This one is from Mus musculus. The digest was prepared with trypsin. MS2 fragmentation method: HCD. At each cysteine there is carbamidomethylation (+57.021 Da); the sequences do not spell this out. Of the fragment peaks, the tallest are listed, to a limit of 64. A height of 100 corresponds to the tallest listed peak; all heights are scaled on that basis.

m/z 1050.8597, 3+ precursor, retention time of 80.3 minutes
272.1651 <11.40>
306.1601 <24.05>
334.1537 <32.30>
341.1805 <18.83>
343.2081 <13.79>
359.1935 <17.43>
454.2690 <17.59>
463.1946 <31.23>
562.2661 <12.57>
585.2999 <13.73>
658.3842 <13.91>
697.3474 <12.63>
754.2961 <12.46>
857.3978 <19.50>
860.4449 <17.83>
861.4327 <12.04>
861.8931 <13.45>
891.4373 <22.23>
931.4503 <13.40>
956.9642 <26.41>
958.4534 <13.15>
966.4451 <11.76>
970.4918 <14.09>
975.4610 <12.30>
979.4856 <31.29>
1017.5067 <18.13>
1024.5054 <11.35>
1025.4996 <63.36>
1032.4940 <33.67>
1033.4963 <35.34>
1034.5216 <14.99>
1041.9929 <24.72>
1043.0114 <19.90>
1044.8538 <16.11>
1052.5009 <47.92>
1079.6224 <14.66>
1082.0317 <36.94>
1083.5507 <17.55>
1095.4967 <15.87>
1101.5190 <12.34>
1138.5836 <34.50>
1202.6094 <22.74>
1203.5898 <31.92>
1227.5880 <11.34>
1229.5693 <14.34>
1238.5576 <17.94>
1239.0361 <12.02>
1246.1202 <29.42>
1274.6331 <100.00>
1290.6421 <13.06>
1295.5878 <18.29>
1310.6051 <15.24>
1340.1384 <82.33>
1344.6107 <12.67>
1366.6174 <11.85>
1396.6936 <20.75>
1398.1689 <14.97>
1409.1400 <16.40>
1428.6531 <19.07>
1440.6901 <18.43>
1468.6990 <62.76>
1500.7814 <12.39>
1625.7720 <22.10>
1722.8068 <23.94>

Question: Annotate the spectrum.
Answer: y3 +APR = 343.2081 | y7 = 857.3978 | y8 +L = 970.4918 | y9 +M = 1101.5190 | y10 +Q = 1229.5693 | y14 = 1625.7720 | y15(2+) +R = 891.4373 | y16(2+) +M = 956.9642 | y17(2+) +H = 1025.4996 | y18(2+) +L = 1082.0317 | y19(2+) +L = 1138.5836 | y20(2+) +Q = 1202.6094 | y21(2+) +S = 1246.1202 | y22(2+) +G = 1274.6331 | y23(2+) +M = 1340.1384 | y24(2+) +L = 1396.6936 | y26(2+) +GS = 1468.6990 | y26(3+) = 979.4856 | b3 +TLG = 272.1651 | b4 +S = 359.1935 | b22(2+) = 1227.5880 | b4-H2O = 341.1805 | b5-H2O = 454.2690 | b6-H2O = 585.2999 | precursor-H2O(3+) = 1044.8538

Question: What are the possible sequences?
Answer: TLGSLMGSQLLHMRPGELQMLCPQEAPR (99%)